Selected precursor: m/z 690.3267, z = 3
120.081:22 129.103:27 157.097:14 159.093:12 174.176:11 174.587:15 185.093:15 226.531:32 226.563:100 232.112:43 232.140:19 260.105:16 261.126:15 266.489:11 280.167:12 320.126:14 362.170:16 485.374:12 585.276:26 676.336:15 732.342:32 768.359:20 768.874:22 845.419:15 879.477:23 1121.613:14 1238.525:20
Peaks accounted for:
* 232.140 = y2 +GR
* 585.276 = y5 +THD
* 732.342 = y6 +F
* 845.419 = y7 +I
* 1238.525 = y10 +DYD
* 768.359 = y13++ +PSL
* 320.126 = b3 +ATM[+15.9949]
* 120.081 = immonium F
Possible identities:
* ATM[+15.9949]LTPSLDYDIFTHDGR - 90%
Mods: oxidation on M3
Theoretical neutral mass: 2067.9572 Da
Mass error: +0.5 ppm
Backbone bonds with an ion: 7 of 17
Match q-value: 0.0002
From protein: beta-glucosidase (FOMPIDRAFT_80649, S8DU32)
Location: 399-416
Stretches of unproven order: A1-M3, L4-T5, P6-L8, D9-D11, T14-D16, G17-R18

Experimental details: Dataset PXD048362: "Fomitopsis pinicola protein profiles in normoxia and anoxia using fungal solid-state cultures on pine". Source organism: Fomitopsis pinicola. The peptides come from proteins digested with trypsin. The mass spectrometer was Orbitrap Exploris 480.